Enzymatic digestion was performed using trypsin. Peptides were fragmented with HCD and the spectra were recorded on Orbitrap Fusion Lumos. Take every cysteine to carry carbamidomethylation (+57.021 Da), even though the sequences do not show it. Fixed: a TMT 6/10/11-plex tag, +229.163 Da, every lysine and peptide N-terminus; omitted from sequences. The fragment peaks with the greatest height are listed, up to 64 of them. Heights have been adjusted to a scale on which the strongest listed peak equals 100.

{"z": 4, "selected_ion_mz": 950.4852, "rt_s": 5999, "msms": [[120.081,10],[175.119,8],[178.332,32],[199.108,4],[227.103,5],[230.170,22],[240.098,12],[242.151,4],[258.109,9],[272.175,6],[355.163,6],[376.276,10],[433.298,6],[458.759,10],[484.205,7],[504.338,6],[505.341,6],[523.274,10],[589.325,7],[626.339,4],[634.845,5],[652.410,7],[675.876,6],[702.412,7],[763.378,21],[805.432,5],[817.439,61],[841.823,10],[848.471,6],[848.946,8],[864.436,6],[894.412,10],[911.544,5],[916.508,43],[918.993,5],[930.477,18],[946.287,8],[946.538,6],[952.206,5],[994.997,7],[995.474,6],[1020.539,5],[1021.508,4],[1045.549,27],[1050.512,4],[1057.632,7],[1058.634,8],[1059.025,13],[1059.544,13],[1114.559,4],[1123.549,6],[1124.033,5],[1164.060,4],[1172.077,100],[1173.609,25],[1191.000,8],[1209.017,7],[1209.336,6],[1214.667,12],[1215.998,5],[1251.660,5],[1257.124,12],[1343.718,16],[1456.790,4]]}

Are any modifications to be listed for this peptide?
None.

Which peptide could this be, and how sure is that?
LMDLDVEQLGIPEQEYSCVVKMPSGEFAR
Confidence: 99%

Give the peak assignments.
- imm. F, 120.081
- y1, 175.119
- PE-CO internal, 199.108
- PE internal, 227.103
- whole tag, 230.170
- EQ-H2O internal, 240.098
- QL internal, 242.151
- EQ internal, 258.109
- PEQ internal, 355.163
- PEQE internal, 484.205
- b3, 589.325
- y9(2+), 626.339
- y10(2+), 675.876
- b4, 702.412
- y7, 763.378
- y12(2+), 805.432
- b5, 817.439
- y13(2+), 848.946
- y8, 894.412
- b6, 916.508
- y14(2+), 930.477
- y15(2+), 994.997
- b7, 1045.549
- y16-NH3(2+), 1050.512
- y16(2+), 1059.025
- y17-H2O(2+), 1114.559
- y17(2+), 1123.549
- y18(2+), 1172.077
- b8, 1173.609
- y9, 1251.660
- y20(2+), 1257.124
- b10, 1343.718
- b11, 1456.790